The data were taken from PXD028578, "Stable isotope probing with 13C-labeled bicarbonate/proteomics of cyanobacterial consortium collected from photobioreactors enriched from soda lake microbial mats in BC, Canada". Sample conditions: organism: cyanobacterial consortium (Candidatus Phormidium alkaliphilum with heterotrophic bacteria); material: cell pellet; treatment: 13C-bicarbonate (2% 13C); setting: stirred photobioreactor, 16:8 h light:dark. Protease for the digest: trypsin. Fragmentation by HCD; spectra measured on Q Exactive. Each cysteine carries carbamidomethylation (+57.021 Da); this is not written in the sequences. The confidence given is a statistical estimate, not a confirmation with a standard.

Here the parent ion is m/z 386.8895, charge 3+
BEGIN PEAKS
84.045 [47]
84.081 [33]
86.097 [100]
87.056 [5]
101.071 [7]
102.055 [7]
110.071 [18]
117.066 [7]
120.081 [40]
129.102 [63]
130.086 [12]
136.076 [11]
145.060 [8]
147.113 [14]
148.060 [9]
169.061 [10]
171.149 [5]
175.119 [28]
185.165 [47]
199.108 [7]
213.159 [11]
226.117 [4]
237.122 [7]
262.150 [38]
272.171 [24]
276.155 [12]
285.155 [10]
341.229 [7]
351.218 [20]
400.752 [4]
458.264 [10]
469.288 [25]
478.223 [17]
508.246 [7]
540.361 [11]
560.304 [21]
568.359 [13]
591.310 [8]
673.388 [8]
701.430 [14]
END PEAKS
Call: RIAQVLTDSR
Match probability: 99%
Elemental formula: C48H87N17O16 | Specificity: one end was not made by the enzyme | Residues whose order the peaks leave open: R1-A3, T7-D8
Ions assigned:
imm L/I 86.097
imm Q-NH3 84.045
y2 262.150
y1 175.119
b4 469.288
y4 478.223
b5 568.359
a5 540.361
y5 591.310
b3 341.229
imm Q 101.071